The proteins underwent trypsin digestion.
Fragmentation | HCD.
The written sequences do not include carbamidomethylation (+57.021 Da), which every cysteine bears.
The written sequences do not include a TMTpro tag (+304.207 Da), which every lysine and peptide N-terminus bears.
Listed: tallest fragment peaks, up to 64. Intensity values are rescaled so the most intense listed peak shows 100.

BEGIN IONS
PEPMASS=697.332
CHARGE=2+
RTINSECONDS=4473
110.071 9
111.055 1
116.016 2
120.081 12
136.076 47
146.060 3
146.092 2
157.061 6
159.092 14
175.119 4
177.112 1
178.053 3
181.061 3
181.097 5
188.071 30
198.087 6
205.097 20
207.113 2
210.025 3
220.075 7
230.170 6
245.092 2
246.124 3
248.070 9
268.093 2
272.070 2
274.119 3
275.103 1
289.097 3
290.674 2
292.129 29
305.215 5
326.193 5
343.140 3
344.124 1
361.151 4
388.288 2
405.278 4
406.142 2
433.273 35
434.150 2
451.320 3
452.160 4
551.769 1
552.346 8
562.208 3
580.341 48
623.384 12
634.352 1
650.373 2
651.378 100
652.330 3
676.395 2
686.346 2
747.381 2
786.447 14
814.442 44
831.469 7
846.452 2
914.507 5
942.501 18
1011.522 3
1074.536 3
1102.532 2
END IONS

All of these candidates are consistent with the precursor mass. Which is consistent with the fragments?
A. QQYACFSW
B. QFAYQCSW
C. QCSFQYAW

QFAYQCSW, listed as B. Series b and y, matched ions: 4 for A, 9 for B and 2 for C.

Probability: 0.99
Peak identities: 120.081 = imm(F) | 136.076 = imm(Y) | 159.092 = imm(W) | 205.097 = y(1) | 220.075 = int(CS-CO) | 248.070 = int(CS) | 274.119 = y(2)-H2O | 289.097 = int(QC) | 292.129 = y(2) | 305.215 = whole tag | 405.278 = a(1) | 433.273 = b(1) | 434.150 = y(3)-H2O | 452.160 = y(3) | 552.346 = a(2) | 562.208 = y(4)-H2O | 580.341 = b(2) | 623.384 = a(3) | 634.352 = b(3)-NH3 | 651.378 = b(3) | 786.447 = a(4) | 814.442 = b(4) | 914.507 = a(5) | 942.501 = b(5) | 1074.536 = a(6) | 1102.532 = b(6)